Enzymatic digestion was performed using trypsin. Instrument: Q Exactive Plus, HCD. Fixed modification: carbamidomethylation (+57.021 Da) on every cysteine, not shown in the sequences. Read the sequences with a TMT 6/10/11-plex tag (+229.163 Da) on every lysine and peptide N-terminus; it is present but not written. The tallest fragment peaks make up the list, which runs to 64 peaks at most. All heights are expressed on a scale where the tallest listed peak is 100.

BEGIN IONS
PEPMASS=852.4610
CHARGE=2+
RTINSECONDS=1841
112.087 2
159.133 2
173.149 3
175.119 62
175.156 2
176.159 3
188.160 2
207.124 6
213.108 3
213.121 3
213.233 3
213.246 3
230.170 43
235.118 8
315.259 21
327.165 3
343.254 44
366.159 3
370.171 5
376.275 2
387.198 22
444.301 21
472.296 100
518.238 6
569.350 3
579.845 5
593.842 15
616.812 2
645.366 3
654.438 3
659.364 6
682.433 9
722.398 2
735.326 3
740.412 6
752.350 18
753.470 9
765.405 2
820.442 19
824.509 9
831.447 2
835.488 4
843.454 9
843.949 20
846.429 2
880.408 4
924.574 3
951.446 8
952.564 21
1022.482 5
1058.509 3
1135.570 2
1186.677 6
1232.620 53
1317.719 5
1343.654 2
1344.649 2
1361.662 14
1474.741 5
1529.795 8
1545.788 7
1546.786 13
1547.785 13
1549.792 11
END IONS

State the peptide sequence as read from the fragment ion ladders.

Precursor m/z 852.4610 at 2+ works out to 1702.907 Da neutral mass.

y-ion ladder, read starting at the C-terminus, from H2O plus a proton (19.018):
y1 175.119: +156.101 = R
y3 387.198: +212.079 = possibly D + P
y4 518.238: +131.040 = M
y6 752.350: +234.112 = possibly A + Y, or F + S, or H + P
y7 880.408: +128.058 = Q
y8 951.446: +71.038 = A
y9 1022.482: +71.036 = A
y10 1135.570: +113.088 = L/I
y11 1232.620: +97.050 = P
y12 1361.662: +129.042 = E
From the last y ion to the whole peptide (MH+): 342.25 = L/I with the terminal +229.16

b series read N-terminus first; origin at a proton (1.007):
b1 343.254: +342.247 = L/I with the terminal +229.16
b2 472.296: +129.042 = E
b3 569.350: +97.054 = P
b4 682.433: +113.083 = L/I
b5 753.470: +71.037 = A
b6 824.509: +71.039 = A
b7 952.564: +128.055 = Q
b9 1186.677: +234.113 = possibly A + Y, or F + S, or H + P
b10 1317.719: +131.042 = M
b12 1529.795: +212.076 = possibly D + P
From the last b ion to the whole peptide (MH+, less water): 156.11 = R

These singly charged ions give only part of the sequence: LEPLAAQ(234.113 Da)M(212.076 Da)R. L stands for leucine or isoleucine, which have the same mass.

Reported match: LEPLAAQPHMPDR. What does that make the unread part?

234.113: PH, 234.112 by calculation
212.076: PD, 212.080 by calculation
The peptide's calculated mass is 1702.903 Da.

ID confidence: very high
Identified fragments: 175.119 -> y1 +R | 387.198 -> y3 +PD | 518.238 -> y4 +M | 752.350 -> y6 +PH | 880.408 -> y7 +Q | 951.446 -> y8 +A | 1022.482 -> y9 +A | 1135.570 -> y10 +L | 1232.620 -> y11 +P | 616.812 -> y11++ | 1361.662 -> y12 +E | 343.254 -> b1 +L | 472.296 -> b2 +E | 569.350 -> b3 +P | 682.433 -> b4 +L | 753.470 -> b5 +A | 824.509 -> b6 +A | 952.564 -> b7 +Q | 1186.677 -> b9 +PH | 593.842 -> b9++ | 1317.719 -> b10 +M | 659.364 -> b10++ | 1529.795 -> b12 +PD | 765.405 -> b12++ | 370.171 -> y3-NH3 | 735.326 -> y6-NH3 | 1343.654 -> y12-H2O | 315.259 -> a1 | 444.301 -> a2 | 654.438 -> a4 | 924.574 -> a7 | 843.454 -> precursor-H2O++ | 843.949 -> precursor-NH3++ | 207.124 -> internal PH-CO | 235.118 -> internal PH | 366.159 -> internal PHM | 112.087 -> Imm-R-NH3 | 230.170 -> intact tag | 1344.649 -> y12-H2O iso1